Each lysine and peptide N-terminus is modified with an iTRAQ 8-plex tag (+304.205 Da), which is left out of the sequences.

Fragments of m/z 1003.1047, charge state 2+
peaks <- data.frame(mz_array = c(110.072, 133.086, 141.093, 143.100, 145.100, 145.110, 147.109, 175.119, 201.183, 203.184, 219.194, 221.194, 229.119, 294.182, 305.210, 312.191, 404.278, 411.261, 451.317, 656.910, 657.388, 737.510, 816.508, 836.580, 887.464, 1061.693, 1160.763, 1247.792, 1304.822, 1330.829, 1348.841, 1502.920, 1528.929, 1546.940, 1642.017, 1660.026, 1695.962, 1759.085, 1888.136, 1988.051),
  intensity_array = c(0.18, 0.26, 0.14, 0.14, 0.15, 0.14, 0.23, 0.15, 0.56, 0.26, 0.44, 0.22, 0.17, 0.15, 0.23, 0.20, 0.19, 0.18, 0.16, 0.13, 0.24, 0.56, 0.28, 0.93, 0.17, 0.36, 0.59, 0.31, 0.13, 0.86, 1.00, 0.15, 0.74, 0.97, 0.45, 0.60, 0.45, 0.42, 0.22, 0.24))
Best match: KVPQVSTPTLVEV
Reliability: 0.99
Mods: only the fixed ones; Explained intensity: 66%; Neutral mass: 2004.195 Da; Termini: one end was not made by the enzyme
Assignments: 229.119 (y2-H2O); 294.182 (PTL-H2O internal); 305.210 (tag ion); 312.191 (PTL internal); 411.261 (PTLV internal); 657.388 (y6); 737.510 (b1); 836.580 (b2); 1061.693 (b4); 1160.763 (b5); 1247.792 (b6); 1330.829 (b7-H2O); 1348.841 (b7); 1528.929 (b9-H2O); 1546.940 (b9); 1642.017 (b10-H2O); 1660.026 (b10); 1759.085 (b11); 1888.136 (b12)

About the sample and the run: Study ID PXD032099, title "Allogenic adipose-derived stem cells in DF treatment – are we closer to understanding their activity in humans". The material is from Homo sapiens. Enzyme: trypsin. MS used: Q Exactive. Fragment m/z values are singly charged equivalents where a charge could be assigned, and as recorded otherwise.